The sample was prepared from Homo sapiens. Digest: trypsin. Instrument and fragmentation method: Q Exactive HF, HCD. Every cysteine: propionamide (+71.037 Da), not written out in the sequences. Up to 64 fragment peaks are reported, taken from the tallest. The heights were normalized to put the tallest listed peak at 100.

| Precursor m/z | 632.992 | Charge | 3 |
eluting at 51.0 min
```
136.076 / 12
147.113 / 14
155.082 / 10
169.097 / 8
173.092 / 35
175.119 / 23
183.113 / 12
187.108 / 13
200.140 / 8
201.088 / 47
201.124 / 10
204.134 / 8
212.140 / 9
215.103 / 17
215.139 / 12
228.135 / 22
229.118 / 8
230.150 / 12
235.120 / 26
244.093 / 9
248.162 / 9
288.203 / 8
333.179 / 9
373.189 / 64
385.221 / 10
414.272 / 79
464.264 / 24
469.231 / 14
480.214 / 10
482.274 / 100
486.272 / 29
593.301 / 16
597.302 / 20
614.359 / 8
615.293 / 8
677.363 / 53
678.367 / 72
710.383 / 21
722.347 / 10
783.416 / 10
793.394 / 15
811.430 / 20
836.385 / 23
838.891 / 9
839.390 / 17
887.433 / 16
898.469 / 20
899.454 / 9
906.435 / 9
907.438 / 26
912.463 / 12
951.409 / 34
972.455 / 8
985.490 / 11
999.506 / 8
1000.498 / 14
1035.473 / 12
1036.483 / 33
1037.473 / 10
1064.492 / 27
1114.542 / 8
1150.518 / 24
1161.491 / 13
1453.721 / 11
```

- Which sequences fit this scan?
  VDTKPLEESSTLDPHTK
Chance of being right: 0.99

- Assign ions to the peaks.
  y1: 147.113
y2: 248.162
y3: 385.221
y4: 482.274
y5: 597.302
y6: 710.383
y7: 811.430
y8: 898.469
y9: 985.490
y10: 1114.542
y13: 1453.721
y16(2+): 899.454
b2: 215.103
b7: 783.416
b8: 912.463
b9: 999.506
y2-H2O: 230.150
y4-H2O: 464.264
a2: 187.108
internal PLEE: 469.231

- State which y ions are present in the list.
  y1, y2, y3, y4, y5, y6, y7, y8, y9, y10, y13 and y16.